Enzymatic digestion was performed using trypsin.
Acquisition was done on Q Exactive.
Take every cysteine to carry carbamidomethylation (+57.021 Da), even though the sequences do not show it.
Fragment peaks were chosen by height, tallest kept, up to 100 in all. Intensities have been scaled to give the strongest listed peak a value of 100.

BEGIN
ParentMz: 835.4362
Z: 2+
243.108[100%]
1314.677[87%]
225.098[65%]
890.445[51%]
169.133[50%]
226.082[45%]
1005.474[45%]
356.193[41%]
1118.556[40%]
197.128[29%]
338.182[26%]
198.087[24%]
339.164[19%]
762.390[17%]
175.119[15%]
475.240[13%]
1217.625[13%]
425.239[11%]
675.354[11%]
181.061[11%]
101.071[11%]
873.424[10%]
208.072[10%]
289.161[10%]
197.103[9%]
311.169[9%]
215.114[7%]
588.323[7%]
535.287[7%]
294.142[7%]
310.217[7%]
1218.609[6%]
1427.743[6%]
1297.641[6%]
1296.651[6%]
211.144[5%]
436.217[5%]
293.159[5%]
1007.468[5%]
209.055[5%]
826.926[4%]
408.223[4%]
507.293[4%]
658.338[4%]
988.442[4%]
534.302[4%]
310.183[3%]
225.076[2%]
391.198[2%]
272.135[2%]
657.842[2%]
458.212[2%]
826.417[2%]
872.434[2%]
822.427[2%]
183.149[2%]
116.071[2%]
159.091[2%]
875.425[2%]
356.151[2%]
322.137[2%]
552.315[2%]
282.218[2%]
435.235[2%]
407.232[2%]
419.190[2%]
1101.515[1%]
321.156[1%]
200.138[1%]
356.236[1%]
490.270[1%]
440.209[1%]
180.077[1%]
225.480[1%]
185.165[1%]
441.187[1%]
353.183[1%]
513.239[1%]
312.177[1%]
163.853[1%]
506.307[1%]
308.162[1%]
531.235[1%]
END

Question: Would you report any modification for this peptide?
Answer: No reportable modification.

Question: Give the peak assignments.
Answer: a1 at 101.071 | imm W at 159.091 | internal-PV-CO at 169.133 | y1 at 175.119 | internal-LP-CO at 183.149 | internal-PV at 197.128 | internal-LP at 211.144 | a2 at 215.114 | b2-H2O at 225.098 | b2-NH3 at 226.082 | b2 at 243.108 | y2-NH3 at 272.135 | y2 at 289.161 | b3-H2O at 338.182 | b3-NH3 at 339.164 | b3 at 356.193 | internal-PVID at 425.239 | b4-H2O at 435.235 | b4-NH3 at 436.217 | y3-NH3 at 458.212 | y3 at 475.240 | b5-H2O at 534.302 | b5-NH3 at 535.287 | b5 at 552.315 | y4 at 588.323 | y11^2 at 657.842 | y5 at 675.354 | y6 at 762.390 | p-NH3^2 at 826.926 | y7-H2O at 872.434 | y7-NH3 at 873.424 | y7 at 890.445 | y8-NH3 at 988.442 | y8 at 1005.474 | y9 at 1118.556 | y10 at 1217.625 | y11-NH3 at 1297.641 | y11 at 1314.677

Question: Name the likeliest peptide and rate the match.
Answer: QNLPVIDQSSLWNR
Match probability: 99%

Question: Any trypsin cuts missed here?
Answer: None present.

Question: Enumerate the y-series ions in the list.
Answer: y1, y2, y3, y4, y5, y6, y7, y8, y9, y10 and y11.

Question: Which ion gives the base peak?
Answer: Peak at m/z 243.108, assigned b2: the first 2 residues (QN), charge 1+.

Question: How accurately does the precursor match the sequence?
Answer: The theoretical value, m/z 835.4365, yields a relative error of -0.3 ppm.